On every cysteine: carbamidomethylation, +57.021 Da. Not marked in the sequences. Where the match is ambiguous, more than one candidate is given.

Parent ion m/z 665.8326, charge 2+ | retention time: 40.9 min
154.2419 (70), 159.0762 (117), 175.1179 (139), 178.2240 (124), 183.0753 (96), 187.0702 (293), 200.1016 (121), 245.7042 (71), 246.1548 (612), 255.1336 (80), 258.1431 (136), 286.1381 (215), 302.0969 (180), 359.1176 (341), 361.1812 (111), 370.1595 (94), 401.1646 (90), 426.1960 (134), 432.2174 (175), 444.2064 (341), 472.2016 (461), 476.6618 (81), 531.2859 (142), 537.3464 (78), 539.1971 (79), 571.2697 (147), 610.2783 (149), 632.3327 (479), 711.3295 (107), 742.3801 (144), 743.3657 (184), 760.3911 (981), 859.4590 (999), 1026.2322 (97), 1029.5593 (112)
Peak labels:
* 159.0762 = a2
* 175.1179 = y1
* 187.0702 = b2
* 246.1548 = y2
* 286.1381 = internal DGL
* 302.0969 = b3
* 359.1176 = b4
* 361.1812 = y3
* 432.2174 = y4
* 444.2064 = a5
* 472.2016 = b5
* 531.2859 = y5
* 571.2697 = b6
* 632.3327 = y6
* 742.3801 = y7-H2O
* 743.3657 = y7-NH3
* 760.3911 = y7
* 859.4590 = y8
* 1029.5593 = y10
Best candidate: DADGLVQTVADAR
Posterior probability: 99%
Modifications: none
Molecular formula: C54H91N17O22
Calculated monoisotopic mass: 1329.6525 Da
Backbone bonds with an ion: 11 of 12
From protein: Short chain dehydrogenase (MSMEG_1011, A0QR74)
Taxon: Mycolicibacterium smegmatis
Precursor neutral mass: 1329.651 Da
Order taken from the database: D1-A2

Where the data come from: The sample material stems from Mycolicibacterium smegmatis. The sample: material: cells; genotype: CarD-FLAG; treatment: anhydrotetracycline induction; dose: 1 ng/mL anhydrotetracycline; time: stationary phase (24 h); medium: Middlebrook 7H9 with 0.2% glycerol and 0.05% Tween 80; extract: anti-FLAG immunoprecipitation eluate. Proteolysis: trypsin. Measured on Orbitrap Fusion Lumos (HCD).